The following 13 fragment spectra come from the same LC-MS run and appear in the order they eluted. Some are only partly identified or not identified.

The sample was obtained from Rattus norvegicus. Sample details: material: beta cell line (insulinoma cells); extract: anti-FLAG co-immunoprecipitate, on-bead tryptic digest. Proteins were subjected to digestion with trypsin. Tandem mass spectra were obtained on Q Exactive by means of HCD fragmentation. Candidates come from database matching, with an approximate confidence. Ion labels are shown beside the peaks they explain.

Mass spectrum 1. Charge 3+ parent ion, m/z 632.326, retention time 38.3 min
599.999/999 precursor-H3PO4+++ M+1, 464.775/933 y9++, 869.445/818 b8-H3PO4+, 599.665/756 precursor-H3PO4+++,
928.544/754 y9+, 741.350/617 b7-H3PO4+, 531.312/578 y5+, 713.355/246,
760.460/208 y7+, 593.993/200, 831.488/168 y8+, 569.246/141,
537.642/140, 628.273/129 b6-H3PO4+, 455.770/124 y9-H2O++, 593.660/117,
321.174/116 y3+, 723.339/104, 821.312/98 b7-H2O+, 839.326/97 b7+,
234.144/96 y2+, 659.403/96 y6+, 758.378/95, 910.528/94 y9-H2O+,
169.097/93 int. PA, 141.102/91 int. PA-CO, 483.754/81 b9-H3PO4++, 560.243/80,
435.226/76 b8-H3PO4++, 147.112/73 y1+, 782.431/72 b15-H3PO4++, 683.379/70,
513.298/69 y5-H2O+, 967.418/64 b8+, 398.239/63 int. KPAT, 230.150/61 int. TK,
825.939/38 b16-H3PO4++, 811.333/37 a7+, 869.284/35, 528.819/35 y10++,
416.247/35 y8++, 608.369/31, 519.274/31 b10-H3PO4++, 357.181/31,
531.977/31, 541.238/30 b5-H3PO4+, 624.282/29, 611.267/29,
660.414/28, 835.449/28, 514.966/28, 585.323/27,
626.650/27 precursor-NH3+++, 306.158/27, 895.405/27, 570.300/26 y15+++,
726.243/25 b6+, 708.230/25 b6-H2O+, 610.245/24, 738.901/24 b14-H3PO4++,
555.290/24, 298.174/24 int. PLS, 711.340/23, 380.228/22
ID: ADS[+79.9663]RESLKPATKPLSSK [fair]

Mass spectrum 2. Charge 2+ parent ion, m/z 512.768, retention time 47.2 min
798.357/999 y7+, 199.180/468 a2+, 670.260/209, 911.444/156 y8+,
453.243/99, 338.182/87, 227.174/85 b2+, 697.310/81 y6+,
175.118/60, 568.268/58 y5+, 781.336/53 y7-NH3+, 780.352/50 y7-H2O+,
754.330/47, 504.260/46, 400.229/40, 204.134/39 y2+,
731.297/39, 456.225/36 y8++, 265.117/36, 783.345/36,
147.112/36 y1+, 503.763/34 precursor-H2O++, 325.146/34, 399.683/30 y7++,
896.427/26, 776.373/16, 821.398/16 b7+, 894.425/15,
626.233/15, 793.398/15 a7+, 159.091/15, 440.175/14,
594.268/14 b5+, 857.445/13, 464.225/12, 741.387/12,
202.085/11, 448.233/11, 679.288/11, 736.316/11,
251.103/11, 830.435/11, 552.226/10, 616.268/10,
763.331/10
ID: LITEDVQGK with a sodium ion in place of a proton (+21.982 Da); the site is not settled [good]

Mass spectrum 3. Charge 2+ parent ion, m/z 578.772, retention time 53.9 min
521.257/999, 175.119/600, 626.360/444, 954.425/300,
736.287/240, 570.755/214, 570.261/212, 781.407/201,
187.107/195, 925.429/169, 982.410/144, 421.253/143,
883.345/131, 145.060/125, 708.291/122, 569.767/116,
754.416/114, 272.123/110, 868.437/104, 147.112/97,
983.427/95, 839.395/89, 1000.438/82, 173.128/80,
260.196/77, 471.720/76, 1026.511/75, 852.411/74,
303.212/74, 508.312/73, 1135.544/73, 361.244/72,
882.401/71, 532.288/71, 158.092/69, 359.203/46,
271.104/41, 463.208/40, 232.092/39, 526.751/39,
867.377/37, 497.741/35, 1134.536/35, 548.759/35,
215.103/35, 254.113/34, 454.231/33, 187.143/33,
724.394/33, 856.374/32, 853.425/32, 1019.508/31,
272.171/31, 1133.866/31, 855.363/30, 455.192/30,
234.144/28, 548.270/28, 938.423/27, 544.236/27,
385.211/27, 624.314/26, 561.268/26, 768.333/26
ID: no confident match

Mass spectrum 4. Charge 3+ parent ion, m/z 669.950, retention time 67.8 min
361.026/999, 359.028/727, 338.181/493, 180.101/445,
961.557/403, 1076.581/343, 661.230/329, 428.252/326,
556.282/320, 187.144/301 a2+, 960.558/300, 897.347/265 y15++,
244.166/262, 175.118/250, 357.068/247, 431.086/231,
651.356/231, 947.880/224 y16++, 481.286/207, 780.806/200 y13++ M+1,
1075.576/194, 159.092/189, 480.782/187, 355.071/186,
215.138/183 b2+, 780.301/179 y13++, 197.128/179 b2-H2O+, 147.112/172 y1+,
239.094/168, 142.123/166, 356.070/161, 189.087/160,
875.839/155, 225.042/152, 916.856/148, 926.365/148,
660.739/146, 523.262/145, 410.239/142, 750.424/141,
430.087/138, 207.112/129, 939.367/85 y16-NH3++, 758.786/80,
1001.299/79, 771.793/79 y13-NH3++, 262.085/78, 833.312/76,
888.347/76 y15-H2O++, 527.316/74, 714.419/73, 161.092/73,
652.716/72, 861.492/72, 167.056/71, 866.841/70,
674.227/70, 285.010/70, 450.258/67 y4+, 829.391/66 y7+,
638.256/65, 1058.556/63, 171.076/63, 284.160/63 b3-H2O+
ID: ITSFPESESYSYETTTK and a calcium ion in place of two protons (+37.947 Da), position not fixed by the fragments [tentative]

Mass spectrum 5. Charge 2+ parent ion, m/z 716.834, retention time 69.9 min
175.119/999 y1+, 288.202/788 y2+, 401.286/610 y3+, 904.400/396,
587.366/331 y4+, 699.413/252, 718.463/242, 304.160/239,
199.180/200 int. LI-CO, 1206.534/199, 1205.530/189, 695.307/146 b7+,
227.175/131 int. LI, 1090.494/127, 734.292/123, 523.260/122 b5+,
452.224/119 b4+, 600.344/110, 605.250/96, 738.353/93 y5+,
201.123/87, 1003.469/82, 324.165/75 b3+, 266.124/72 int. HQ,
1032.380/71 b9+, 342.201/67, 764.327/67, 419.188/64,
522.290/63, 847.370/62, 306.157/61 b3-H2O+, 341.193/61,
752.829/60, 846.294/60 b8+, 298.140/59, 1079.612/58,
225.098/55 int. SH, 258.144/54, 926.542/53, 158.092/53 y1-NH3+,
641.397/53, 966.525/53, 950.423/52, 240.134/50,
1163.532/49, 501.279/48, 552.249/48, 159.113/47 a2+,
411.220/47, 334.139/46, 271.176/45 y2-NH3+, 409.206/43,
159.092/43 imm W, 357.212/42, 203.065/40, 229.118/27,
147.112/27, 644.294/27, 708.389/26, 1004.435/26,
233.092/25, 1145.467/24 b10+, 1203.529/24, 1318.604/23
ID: VSHQAGDC[+47.9847]WLIR [good]
Calculated mass: 1431.6565 Da
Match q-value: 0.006
Taxon: Rattus norvegicus
Order not shown by the fragments: V1-H3, G6-D7

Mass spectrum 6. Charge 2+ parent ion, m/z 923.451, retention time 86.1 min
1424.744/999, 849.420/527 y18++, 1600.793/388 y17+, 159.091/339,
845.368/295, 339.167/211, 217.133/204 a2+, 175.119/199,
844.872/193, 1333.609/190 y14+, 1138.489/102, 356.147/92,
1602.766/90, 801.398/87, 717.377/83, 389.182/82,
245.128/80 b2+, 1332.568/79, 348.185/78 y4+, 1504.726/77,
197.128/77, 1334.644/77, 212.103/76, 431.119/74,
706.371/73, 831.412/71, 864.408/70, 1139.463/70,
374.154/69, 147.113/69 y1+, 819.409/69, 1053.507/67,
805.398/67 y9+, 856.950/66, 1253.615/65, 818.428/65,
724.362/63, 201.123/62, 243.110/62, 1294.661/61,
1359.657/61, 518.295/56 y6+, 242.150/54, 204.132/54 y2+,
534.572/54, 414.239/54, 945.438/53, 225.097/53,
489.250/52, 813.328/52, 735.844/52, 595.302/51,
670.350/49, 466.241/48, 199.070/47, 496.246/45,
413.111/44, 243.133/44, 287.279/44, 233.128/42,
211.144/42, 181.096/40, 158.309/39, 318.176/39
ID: FPPGLEAAEQSAEGLGSGK isolated at M+1 [fair]

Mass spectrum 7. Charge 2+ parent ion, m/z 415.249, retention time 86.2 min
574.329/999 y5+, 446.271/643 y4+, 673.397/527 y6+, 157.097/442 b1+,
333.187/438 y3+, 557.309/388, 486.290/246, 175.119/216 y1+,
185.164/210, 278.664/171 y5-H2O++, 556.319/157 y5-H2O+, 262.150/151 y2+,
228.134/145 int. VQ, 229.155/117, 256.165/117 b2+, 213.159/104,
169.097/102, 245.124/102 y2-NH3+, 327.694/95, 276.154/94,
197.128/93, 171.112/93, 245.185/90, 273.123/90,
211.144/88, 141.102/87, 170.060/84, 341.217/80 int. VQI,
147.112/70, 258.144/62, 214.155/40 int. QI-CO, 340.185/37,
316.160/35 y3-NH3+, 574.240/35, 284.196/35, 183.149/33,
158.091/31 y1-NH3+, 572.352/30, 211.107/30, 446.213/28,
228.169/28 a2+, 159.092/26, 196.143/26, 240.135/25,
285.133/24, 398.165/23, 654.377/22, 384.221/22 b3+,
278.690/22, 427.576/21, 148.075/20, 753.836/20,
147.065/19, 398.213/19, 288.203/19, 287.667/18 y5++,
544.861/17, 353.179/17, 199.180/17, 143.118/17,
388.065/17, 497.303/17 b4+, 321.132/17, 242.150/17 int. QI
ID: [+43.0058]-LVQIASR [good]
Calculated mass: 828.4818 Da
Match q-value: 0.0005
Taxon: Rattus norvegicus
Order not shown by the fragments: none

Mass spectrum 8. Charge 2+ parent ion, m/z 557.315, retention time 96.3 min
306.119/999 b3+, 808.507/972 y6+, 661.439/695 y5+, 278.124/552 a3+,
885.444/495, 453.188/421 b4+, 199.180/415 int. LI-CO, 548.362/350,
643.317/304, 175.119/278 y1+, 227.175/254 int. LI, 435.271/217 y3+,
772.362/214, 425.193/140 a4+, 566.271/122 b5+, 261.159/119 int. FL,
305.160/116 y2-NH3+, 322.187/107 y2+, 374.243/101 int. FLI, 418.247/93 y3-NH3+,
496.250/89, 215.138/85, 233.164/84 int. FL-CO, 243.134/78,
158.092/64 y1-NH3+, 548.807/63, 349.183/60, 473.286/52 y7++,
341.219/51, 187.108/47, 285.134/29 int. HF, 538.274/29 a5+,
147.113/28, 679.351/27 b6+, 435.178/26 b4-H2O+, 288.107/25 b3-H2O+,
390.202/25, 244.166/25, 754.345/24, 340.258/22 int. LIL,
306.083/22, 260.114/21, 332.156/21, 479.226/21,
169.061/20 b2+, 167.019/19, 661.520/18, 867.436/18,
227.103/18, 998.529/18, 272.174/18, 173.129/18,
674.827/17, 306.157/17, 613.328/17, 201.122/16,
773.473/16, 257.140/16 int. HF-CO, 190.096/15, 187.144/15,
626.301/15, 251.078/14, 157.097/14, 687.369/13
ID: AN[-17.0265]HFLILFR [fair]

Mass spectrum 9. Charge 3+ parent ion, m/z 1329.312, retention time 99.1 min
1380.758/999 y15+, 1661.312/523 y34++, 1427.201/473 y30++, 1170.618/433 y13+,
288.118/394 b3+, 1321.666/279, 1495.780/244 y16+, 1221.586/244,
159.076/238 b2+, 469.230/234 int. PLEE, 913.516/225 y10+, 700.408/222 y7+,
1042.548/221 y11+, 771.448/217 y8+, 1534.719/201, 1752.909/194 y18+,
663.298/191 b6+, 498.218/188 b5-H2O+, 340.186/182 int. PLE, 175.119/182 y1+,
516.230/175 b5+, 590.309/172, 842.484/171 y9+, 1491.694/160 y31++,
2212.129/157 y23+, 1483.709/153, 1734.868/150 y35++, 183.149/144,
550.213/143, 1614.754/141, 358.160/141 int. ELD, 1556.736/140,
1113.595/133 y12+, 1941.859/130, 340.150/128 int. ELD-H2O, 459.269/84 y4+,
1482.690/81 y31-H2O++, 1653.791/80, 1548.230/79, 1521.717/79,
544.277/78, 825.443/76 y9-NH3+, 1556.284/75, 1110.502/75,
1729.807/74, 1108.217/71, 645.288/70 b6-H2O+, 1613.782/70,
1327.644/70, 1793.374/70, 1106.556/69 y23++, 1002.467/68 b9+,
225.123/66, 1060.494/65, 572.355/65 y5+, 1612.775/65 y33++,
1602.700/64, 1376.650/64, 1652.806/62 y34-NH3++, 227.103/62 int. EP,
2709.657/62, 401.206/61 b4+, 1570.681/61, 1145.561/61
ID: SAELDFPLEEPDSLGGDSGSLDEKDPLGAEAAAGALGQVR isolated at M+2 [firm]
Calculated mass: 3982.8920 Da
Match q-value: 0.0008
Order not shown by the fragments: S1-A2, L8-E9, P11-D17, S18-D22, E23-K24, P26-L27, G34-A35, G37-V39

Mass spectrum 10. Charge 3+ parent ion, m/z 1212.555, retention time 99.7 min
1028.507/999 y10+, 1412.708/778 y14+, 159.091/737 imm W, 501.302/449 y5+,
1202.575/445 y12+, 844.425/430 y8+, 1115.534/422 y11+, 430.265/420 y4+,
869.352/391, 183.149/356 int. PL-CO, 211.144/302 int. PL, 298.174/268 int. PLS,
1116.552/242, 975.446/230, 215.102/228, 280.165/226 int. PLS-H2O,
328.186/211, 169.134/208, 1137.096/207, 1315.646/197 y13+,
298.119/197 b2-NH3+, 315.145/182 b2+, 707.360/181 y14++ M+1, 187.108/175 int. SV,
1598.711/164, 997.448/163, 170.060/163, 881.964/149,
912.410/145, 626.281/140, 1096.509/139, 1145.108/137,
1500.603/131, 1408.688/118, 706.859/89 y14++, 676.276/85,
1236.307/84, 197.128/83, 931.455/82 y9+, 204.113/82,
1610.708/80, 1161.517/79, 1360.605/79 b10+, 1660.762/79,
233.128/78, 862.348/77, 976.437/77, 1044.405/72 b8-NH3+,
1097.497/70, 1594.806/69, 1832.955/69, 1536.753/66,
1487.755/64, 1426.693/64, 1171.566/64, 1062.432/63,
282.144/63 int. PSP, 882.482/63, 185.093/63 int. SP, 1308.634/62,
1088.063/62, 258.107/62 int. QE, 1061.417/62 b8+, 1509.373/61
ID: WQEEMDEIWLKDESTDWPLSSPSPMDAPSVK isolated at M+2 [good]
Calculated mass: 3632.6327 Da
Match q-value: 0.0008
Taxon: Rattus norvegicus
Order not shown by the fragments: W1-Q2, E3-I8, W9-L10, K11-W17, P24-D26, P28-K31

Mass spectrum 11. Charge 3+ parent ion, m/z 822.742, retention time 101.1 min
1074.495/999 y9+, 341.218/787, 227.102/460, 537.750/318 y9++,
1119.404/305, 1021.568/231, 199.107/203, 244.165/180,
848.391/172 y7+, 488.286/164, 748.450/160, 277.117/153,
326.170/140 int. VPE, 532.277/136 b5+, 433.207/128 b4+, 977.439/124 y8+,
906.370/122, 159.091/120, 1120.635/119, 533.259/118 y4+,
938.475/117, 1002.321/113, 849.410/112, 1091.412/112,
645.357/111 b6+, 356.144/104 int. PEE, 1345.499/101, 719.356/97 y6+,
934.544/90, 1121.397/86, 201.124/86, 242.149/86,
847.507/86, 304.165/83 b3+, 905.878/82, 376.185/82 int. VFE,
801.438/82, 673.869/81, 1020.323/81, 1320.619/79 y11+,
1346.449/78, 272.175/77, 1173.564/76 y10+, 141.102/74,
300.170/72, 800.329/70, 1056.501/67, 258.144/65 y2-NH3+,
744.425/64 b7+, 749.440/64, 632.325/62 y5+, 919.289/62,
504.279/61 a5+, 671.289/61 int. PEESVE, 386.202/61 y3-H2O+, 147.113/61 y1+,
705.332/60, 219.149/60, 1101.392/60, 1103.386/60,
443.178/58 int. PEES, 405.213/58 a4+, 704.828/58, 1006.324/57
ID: GVFEVIVDQSAFVPEESVEEQK isolated at M+1 [firm]
Calculated mass: 2464.2010 Da
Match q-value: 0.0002
Order not shown by the fragments: G1-F3, D8-A11, E19-Q21

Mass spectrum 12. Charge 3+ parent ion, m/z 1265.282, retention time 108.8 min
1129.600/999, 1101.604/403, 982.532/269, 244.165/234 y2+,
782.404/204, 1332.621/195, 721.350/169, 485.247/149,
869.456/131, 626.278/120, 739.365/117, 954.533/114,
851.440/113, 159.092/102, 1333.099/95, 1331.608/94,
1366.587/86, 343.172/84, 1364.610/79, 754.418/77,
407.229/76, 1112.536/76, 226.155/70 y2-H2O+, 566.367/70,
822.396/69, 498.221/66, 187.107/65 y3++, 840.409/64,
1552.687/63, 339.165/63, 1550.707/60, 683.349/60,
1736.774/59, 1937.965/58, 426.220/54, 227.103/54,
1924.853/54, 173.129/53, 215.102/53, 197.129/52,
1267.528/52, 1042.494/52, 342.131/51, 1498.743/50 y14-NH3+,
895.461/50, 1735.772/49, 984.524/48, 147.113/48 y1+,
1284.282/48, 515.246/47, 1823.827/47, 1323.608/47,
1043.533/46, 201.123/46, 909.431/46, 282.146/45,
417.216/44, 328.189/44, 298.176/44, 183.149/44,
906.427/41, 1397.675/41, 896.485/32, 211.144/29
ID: FAAPVQPEEERRPYPHDEELEVLM[+15.9949]AAEAQAEPK isolated at M+1 [tentative]

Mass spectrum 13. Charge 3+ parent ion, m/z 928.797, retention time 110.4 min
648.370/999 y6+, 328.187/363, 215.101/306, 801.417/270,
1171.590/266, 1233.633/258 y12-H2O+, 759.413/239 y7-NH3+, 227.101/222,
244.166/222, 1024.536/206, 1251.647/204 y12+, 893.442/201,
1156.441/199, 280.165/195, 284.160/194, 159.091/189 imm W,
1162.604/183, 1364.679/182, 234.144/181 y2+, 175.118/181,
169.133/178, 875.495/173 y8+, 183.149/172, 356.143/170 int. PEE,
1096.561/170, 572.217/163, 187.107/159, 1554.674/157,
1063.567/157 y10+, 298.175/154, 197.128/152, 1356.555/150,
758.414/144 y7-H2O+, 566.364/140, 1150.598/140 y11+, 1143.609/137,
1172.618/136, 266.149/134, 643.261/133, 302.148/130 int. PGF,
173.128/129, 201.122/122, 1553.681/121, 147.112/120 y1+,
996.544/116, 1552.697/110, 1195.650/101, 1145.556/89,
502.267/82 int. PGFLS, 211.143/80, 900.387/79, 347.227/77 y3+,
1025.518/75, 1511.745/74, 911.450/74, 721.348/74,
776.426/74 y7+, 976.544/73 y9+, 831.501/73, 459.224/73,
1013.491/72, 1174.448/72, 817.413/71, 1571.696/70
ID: ADAPEEWTAVTTFLTSSTVQPGFLSK isolated at M+1 [good]
Calculated mass: 2782.3701 Da
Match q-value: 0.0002
Order not shown by the fragments: A1-L14, P21-F23